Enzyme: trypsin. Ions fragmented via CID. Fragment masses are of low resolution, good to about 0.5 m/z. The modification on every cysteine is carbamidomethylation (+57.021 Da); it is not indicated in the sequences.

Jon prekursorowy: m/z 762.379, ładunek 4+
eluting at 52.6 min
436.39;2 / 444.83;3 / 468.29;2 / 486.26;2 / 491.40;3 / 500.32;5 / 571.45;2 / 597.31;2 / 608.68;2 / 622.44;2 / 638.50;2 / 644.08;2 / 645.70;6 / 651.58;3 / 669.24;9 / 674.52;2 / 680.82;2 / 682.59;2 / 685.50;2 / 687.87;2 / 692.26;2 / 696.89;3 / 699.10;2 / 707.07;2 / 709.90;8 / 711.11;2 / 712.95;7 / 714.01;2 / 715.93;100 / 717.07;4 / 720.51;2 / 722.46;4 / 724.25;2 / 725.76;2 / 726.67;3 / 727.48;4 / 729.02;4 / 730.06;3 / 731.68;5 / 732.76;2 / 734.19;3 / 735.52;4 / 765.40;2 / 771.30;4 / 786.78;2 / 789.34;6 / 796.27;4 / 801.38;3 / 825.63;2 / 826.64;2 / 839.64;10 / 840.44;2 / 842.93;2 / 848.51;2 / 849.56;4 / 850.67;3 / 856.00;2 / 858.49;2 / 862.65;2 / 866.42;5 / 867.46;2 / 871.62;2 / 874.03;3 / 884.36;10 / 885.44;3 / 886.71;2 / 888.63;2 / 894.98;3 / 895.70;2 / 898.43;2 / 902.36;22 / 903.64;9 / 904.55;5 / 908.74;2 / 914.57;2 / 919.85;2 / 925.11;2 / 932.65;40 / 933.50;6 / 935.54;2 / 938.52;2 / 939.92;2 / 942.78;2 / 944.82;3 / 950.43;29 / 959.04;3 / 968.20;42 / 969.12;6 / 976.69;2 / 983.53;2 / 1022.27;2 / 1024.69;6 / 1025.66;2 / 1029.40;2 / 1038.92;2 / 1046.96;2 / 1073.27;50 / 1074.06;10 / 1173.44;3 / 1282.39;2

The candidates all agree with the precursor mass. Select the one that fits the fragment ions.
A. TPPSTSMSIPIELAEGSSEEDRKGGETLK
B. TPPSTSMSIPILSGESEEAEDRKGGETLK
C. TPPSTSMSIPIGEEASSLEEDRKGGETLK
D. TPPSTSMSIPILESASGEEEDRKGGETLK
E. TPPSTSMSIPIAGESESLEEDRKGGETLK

Answer E: TPPSTSMSIPIAGESESLEEDRKGGETLK. In terms of matched b and y ions, the counts are 18 for A, 19 for B, 19 for C, 17 for D and 23 for E.

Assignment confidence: almost certain, 99%
Marked peaks: y20^3 at 715.93, b8-H2O at 771.30, b8 at 789.34, y15^2 at 839.64, b9-H2O or b18-H2O^2 at 884.36, b9 at 902.36, y16^2 at 903.64, y17^2 at 932.65, y27^3 at 950.43, y18^2 at 968.20, y19^2 at 1024.69, y20^2 at 1073.27